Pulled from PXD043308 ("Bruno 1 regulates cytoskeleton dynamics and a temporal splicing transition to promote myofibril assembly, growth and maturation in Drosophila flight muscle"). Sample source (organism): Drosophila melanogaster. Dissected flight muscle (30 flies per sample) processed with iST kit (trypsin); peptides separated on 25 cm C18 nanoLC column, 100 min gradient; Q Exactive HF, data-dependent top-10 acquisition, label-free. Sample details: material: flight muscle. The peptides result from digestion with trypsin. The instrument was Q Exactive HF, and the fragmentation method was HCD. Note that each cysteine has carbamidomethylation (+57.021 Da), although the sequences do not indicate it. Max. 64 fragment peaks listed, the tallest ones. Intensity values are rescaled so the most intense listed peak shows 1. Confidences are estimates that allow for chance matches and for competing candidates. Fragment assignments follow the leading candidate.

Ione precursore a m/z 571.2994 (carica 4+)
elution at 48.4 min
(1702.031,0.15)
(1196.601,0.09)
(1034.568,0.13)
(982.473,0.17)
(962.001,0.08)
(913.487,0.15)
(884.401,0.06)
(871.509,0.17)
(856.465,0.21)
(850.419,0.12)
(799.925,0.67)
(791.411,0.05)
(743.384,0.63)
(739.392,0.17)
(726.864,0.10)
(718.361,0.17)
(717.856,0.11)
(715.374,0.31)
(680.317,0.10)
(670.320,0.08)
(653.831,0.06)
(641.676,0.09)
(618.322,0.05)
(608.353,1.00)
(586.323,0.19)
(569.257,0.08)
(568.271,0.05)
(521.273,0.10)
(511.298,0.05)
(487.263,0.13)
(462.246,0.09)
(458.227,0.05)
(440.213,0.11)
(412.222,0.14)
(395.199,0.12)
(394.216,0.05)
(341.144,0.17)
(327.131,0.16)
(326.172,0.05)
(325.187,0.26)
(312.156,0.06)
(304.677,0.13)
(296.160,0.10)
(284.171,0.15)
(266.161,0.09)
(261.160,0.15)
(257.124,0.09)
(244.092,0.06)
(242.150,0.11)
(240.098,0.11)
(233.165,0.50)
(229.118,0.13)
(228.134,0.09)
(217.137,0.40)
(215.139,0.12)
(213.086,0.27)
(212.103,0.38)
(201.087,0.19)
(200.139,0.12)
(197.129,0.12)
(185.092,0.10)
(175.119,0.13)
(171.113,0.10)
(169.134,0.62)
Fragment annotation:
- 217.14: a2
- 325.19: PNI internal
- 327.13: DPN internal
- 440.21: DPNI internal
- 586.32: y10 2+
- 641.68: y17 3+
- 743.38: y13 2+
- 791.41: y14-NH3 2+
- 799.93: y14 2+
- 856.47: y15 2+
- 871.51: y8
- 913.49: y16 2+
- 962.00: y17 2+
- 1034.57: y9
Match: IMDPNIIGQEHYNVARGVQK
Match confidence: 0.90
Error: +2.1 ppm | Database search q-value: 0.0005 | Precursor neutral mass: 2281.168 Da | Order not shown by the fragments: I1-D3, G8-E10, N13-K20